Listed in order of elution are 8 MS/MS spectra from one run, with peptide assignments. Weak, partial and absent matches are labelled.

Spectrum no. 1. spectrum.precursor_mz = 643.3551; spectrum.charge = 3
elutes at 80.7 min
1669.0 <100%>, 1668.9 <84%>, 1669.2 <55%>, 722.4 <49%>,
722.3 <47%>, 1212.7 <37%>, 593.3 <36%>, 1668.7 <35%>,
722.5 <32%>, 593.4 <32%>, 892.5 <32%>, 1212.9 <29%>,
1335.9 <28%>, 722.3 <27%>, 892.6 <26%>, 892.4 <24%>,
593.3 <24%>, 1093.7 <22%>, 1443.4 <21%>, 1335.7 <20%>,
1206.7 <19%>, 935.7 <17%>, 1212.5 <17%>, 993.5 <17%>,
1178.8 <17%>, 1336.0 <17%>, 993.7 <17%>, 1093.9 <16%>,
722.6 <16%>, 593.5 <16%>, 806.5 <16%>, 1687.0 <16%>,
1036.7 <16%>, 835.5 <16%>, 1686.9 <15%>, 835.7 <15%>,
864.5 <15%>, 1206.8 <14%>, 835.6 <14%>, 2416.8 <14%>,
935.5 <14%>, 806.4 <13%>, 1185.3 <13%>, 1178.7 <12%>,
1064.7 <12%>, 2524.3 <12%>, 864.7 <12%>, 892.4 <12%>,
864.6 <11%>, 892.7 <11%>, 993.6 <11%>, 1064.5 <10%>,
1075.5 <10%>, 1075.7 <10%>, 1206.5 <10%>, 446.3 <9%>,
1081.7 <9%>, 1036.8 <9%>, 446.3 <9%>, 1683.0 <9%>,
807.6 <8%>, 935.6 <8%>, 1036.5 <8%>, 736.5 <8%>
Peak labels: 446.3: y4 | 593.3: y5 | 722.4: y6 | 806.5: b15++ | 835.5: y7 | 864.5: b8 | 892.5: y8 | 935.7: b9 | 993.5: y9 | 1036.7: b10 | 1064.7: y10 | 1075.7: b11-H2O | 1093.7: b11 | 1206.7: b12 | 1335.9: b13 | 1683.0: b16 | 1687.0: y16
Leading candidate: IKPESPIVATGIEFEAAR
Certainty: 0.99
Mods: none
Calculated mass: 1927.0415 Da
Bonds covered: 10 of 17
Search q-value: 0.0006
Peptide ends: one end was not made by the enzyme

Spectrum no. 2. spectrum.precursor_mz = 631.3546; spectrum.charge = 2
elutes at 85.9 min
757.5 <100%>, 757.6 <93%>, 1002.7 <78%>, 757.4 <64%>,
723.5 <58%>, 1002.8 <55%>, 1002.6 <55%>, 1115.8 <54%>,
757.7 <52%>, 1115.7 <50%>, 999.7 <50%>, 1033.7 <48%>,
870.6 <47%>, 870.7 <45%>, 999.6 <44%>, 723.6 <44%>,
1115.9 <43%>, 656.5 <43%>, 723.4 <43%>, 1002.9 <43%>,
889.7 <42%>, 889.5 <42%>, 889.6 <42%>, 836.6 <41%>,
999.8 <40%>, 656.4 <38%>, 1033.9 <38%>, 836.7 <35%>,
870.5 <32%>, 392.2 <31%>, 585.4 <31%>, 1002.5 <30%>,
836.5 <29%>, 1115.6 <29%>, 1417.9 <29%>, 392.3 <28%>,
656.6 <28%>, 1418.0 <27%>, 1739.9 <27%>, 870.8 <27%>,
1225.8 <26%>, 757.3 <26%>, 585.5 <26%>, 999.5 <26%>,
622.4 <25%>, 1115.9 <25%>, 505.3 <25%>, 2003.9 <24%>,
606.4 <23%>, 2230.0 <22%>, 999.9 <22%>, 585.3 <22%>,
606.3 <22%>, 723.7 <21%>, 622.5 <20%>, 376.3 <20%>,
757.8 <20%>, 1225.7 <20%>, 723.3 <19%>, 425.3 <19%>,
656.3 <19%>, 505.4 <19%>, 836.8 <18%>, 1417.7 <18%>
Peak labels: 392.2: b3 | 505.3: b4 | 585.4: y5 | 606.4: b5 | 622.4: precursor-H2O++ | 656.5: y6 | 757.5: y7 | 870.6: y8 | 1002.7: b9 | 1033.7: y9 | 1115.8: b10
Leading candidate: DLYITAPLDIK
Certainty: 0.90
Mods: none
Calculated mass: 1260.6966 Da
Bonds covered: 7 of 10
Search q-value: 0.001
Peptide ends: one end was not made by the enzyme

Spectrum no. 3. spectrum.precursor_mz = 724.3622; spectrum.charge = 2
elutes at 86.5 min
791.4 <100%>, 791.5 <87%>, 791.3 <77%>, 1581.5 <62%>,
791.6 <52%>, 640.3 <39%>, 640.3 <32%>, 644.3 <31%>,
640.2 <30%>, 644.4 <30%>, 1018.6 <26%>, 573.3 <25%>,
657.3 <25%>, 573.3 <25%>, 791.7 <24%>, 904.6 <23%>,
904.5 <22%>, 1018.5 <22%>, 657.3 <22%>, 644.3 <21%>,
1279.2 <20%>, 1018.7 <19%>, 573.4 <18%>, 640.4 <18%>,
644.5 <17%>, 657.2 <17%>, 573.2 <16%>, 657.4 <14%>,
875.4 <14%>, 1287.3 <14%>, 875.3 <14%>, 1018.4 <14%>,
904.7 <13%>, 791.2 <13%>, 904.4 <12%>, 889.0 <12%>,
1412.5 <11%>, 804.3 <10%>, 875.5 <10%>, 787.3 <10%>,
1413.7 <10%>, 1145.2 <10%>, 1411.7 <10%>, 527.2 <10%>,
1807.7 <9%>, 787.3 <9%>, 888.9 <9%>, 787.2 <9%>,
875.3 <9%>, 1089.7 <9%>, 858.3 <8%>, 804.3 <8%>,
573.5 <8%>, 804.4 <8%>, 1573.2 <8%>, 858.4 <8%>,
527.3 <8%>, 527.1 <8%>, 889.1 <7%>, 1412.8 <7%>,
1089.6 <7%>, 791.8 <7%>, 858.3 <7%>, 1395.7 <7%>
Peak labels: 527.2: b6-NH3 | 573.3: y5 | 640.3: b7-NH3 | 644.3: y6 | 657.3: b7 | 787.3: b8-NH3 | 791.4: y7 | 804.3: b8 | 858.3: b9-NH3 | 875.4: b9 | 904.6: y8 | 1018.6: y9 | 1089.7: y10
Leading candidate: GGDEANIFAGDLLR
Certainty: 0.90
Mods: none
Calculated mass: 1446.7103 Da
Bonds covered: 6 of 13
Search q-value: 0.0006
Peptide ends: one end was not made by the enzyme

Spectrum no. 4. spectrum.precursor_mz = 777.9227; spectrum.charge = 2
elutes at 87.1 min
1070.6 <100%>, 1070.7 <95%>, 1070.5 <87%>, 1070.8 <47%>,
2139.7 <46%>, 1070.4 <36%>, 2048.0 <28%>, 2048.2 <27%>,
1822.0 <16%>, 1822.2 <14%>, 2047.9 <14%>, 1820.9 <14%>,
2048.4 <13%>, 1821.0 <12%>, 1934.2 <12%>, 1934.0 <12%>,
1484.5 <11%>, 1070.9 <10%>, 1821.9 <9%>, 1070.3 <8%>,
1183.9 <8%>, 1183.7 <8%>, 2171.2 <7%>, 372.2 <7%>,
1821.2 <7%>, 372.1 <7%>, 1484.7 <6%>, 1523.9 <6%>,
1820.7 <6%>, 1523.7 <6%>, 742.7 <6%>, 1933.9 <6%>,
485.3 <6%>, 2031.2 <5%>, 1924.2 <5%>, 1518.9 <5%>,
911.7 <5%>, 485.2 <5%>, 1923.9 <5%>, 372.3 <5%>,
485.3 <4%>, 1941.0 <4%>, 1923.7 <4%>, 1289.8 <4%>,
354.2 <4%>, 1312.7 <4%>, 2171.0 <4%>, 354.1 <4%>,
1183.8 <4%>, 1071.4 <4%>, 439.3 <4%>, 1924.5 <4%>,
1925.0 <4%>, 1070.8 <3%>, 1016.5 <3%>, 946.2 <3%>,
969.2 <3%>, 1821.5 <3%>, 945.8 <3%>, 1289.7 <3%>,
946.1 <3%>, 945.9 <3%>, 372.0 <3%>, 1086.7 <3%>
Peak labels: nothing assigned
Leading candidate: no reliable match

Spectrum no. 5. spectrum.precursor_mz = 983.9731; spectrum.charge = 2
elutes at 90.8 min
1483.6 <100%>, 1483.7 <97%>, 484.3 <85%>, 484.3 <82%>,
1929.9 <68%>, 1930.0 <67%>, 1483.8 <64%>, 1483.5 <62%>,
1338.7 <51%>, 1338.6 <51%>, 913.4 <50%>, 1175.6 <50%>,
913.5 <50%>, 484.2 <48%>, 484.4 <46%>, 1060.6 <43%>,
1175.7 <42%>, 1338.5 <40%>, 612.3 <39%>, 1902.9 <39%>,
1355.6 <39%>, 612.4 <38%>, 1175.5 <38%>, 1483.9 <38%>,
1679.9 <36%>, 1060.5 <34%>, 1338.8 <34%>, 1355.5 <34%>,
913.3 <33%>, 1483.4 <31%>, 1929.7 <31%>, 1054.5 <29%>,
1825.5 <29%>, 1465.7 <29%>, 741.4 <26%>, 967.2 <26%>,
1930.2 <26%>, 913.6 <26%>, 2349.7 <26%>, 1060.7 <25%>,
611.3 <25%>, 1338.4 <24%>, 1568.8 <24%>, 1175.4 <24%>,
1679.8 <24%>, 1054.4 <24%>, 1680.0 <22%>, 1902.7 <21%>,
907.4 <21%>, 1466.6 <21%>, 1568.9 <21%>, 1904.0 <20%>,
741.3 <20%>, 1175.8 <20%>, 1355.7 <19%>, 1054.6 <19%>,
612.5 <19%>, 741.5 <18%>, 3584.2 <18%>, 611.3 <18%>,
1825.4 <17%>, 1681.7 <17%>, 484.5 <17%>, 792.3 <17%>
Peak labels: 484.3: y4 | 611.3: b5-H2O | 612.3: y6 | 741.4: y7 | 792.3: b6 | 907.4: b7 | 913.4: y9 | 1054.5: b8 | 1060.6: y10 | 1175.6: y11 | 1338.7: y12 | 1355.6: b11 | 1465.7: b13-H2O | 1466.6: b13-H2O 13C | 1483.6: b13 | 1568.8: y14 | 1679.9: b15 | 1681.7: y15
Leading candidate: [Carbamidomethyl]-DLLTEYDFDGEGAPVIR
Certainty: 0.60
Alternatives: D[Carbamidomethyl]LLTEYDFDGEGAPVIR (confidence 0.10)
Localization is not certain.

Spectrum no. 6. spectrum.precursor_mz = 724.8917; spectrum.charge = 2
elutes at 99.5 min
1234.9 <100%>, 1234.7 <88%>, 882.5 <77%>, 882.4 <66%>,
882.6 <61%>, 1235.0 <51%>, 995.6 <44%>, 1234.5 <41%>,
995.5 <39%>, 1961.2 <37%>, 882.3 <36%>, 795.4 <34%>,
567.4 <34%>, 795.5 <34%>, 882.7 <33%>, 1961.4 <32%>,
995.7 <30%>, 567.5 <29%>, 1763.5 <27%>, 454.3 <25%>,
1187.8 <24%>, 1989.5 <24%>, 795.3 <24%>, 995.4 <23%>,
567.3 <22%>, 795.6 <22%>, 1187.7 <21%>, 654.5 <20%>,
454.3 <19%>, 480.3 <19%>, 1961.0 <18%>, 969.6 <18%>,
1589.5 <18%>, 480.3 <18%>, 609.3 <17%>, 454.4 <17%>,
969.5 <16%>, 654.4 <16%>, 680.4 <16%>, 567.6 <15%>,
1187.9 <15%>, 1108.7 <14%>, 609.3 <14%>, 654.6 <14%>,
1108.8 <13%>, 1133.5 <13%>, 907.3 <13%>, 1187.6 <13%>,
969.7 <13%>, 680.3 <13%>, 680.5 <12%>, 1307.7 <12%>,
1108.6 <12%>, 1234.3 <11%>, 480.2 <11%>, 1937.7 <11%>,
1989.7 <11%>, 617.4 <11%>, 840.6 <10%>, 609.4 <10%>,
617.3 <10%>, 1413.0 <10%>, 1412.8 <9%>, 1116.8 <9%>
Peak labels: 454.3: b5 | 480.3: y4 | 567.4: b6 | 609.3: y5 | 654.5: b7 | 680.4: y6 | 795.4: y7 | 840.6: b9 | 882.5: y8 | 969.6: b10 | 995.6: y9 | 1108.7: y10 | 1116.8: b11 | 1187.8: b12
Leading candidate: GVLALISDAEFASR
Certainty: 0.90
Mods: none
Calculated mass: 1447.7671 Da
Bonds covered: 9 of 13
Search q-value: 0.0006
Peptide ends: one end was not made by the enzyme

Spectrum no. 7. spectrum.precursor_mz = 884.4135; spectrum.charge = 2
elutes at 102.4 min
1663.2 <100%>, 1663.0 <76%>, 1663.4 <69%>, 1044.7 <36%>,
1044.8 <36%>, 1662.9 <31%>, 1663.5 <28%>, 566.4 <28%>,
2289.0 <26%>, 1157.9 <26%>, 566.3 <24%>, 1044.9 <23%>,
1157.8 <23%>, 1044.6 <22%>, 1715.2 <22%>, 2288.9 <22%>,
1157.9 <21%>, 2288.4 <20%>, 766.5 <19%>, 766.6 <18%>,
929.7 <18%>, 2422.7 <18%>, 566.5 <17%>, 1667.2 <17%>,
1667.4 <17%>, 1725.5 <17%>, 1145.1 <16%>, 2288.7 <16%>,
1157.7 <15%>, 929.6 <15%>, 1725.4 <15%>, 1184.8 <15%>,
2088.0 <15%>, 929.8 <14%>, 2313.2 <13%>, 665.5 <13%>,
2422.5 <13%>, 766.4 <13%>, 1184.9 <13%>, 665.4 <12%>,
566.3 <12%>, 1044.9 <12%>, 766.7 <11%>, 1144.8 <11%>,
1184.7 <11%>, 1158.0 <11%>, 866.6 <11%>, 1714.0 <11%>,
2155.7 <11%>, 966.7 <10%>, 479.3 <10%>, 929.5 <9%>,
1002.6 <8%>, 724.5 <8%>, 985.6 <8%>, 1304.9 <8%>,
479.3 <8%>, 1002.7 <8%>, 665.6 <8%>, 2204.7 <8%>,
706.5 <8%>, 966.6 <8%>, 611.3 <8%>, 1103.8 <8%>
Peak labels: 479.3: y4 | 566.4: y5 | 611.3: b5 | 665.5: y6 | 706.5: b6-H2O | 724.5: b6 | 766.5: y7 | 929.7: y8 | 985.6: b8-NH3 | 1002.6: b8 | 1044.7: y9 | 1103.8: b9 | 1157.9: y10 | 1184.8: b10-H2O | 1304.9: y11
Leading candidate: SFNDFLDYTVSFANK
Certainty: 0.90
Mods: none
Calculated mass: 1766.8152 Da
Bonds covered: 8 of 14
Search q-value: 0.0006
Peptide ends: one end was not made by the enzyme

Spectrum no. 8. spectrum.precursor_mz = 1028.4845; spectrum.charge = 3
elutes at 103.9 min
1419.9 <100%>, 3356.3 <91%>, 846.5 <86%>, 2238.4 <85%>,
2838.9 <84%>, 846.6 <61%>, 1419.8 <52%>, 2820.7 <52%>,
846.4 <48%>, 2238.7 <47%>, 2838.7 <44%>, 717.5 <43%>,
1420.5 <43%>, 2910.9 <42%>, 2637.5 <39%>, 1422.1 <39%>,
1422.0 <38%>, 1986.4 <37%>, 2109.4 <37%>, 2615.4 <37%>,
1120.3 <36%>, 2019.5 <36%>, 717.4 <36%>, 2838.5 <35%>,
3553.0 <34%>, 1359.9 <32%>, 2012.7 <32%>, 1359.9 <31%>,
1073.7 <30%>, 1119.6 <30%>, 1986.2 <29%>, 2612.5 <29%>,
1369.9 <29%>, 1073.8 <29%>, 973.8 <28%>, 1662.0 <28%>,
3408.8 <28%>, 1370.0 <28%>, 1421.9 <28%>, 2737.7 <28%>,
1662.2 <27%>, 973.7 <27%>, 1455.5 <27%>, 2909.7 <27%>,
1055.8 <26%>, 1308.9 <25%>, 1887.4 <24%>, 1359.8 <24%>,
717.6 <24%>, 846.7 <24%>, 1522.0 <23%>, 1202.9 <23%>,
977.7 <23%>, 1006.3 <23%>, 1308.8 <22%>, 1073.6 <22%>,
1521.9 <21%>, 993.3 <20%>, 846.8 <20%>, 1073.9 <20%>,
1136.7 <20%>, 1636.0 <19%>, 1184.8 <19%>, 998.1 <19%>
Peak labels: 717.5: y6 | 846.5: y7 | 1006.3: b18++ | 1055.8: y9-H2O | 1073.7: y9 | 1119.6: b10-NH3 or b20++ | 1136.7: b10 | 1202.9: y10 | 1308.9: b12 | 1370.0: b24++ | 1419.9: b25++ | 1422.1: b13 | 1455.5: b26++ | 1636.0: b15-H2O | 2238.4: b20 | 2838.7: b25 | 2909.7: b26 | 2910.9: b26 13C
Leading candidate: LSN[Deamidated]GYQITEETALTMEVENIEDEQVAR
Certainty: 0.65
Alternatives: LSNGYQ[Deamidated]ITEETALTMEVENIEDEQVAR (confidence 0.10)
Localization is not certain.

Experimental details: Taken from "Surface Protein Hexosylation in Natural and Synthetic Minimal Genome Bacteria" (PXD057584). The study's record names Mycoplasmoides genitalium G37 and Mycoplasma mycoides subsp. capri str. GM12. The proteins had been digested by trypsin. Acquisition instrument: LTQ Orbitrap Velos Pro. Fragments were measured at unit resolution, so match them within 0.5 m/z.